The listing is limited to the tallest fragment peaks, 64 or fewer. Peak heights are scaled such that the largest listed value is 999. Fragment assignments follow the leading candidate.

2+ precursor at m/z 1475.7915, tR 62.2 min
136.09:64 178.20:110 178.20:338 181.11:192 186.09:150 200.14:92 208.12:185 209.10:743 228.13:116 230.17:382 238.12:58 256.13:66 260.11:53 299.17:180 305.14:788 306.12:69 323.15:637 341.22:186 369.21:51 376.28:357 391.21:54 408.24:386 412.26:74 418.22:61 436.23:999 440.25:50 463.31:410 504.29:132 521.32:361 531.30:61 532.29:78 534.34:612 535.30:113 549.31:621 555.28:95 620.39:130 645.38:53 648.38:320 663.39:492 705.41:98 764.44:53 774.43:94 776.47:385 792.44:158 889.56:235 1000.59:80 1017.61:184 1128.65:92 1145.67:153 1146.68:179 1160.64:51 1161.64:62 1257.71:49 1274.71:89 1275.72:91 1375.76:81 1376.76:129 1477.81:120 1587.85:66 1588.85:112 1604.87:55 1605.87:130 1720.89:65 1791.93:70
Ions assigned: y1 376.28 | y2 463.31 | y3 534.34 | y4 663.39 | y5 776.47 | y6 889.56 | y7 1017.61 | y8 1145.67 | y9 1274.71 | y10 1375.76 | y12 1604.87 | b2 209.10 | b3 323.15 | b4 436.23 | b5 549.31 | b6 648.38 | b7 705.41 | b8 792.44 | b12 1160.64 | y4-H2O 645.38 | y7-NH3 1000.59 | y8-NH3 1128.65 | y12-NH3 1587.85 | b3-H2O 305.14 | b3-NH3 306.12 | b4-H2O 418.22 | b5-H2O 531.30 | b5-NH3 532.29 | b8-H2O 774.43 | a2 181.11 | a4 408.24 | a5 521.32 | a6 620.39 | a8 764.44 | AN internal 186.09 | NL-CO internal 200.14 | NL internal 228.13 | PSA-H2O internal 238.12 | PSA internal 256.13 | ANL internal 299.17 | NLL internal 341.22 | PSAL internal 369.21 | ANLL internal 412.26 | PSALA internal 440.25 | PSALAD internal 555.28 | cleaved tag 230.17 | y8 isotope 1146.68 | b12 isotope 1161.64 | y9 isotope 1275.72 | y10 isotope 1376.76 | y12-NH3 isotope 1588.85
Suggested sequence: HANLLVGSPSALADQTTEQQLLEASK(+229.16), very high
Modifications: a TMT 6/10/11-plex tag on K26 | Chemical formula: C124[13C]4H213N34[15N]O44 | Calculated mass: 2949.5610 Da | Organism: Mus musculus | Precursor neutral mass: 2949.568 Da

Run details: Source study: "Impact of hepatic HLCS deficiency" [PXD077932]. Sample from Mus musculus. Sample details: run type: fraction series; material: liver; genotype: Hlcs floxed; time: 24 h fasted; tmt mix: eGFP-injected control and iCre-injected Hlcs liver knockout; fraction: 16. The peptides come from proteins digested with trypsin. Data were collected with HCD fragmentation on Orbitrap Fusion Lumos.